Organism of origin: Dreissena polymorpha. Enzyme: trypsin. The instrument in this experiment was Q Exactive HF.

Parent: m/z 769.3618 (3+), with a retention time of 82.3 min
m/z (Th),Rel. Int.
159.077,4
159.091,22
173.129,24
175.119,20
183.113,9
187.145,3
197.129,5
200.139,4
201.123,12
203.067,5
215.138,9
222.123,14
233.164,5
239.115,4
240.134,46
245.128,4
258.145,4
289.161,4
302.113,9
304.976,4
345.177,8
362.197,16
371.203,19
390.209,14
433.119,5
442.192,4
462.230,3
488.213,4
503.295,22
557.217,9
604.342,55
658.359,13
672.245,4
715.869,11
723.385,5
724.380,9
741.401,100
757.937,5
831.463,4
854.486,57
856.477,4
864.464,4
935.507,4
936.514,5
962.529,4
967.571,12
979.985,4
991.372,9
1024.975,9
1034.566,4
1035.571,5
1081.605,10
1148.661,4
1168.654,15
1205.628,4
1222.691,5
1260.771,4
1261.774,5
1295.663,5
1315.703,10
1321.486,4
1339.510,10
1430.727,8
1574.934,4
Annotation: y1 175.119 | y2 289.161 | y3 390.209 | y4 503.295 | y5 604.342 | y6 741.401 | y6²⁺ 371.203 | y7 854.486 | y8 967.571 | y9 1081.605 | y10 1168.654 | y11 1315.703 | y11²⁺ 658.359 | y12 1430.727 | y12²⁺ 715.869 | y17²⁺ 1024.975 | b2 258.145 | b3 345.177 | b8 991.372 | b11 1339.510 | y6-H2O 723.385 | y6-NH3 724.380 | y6-H2O²⁺ 362.197 | b2-H2O 240.134 | b4-H2O 442.192 | b5-H2O 557.217 | b6-H2O 672.245 | b11-H2O 1321.486 | internal-TL-CO 187.145 | internal-TL-H2O 197.129 | internal-SD 203.067 | internal-TL 215.138 | internal-HT 239.115 | internal-DW 302.113 | internal-SDDD 433.119 | W immonium 159.091
Call: EKSDDDWDFSNIIHTLTNR
Confidence: 0.99
Other possibilities: none
Molecular formula: C99H148N28O36; Explained intensity: 78%; Order not fixed by the main ion series: E1-K2, D4-W7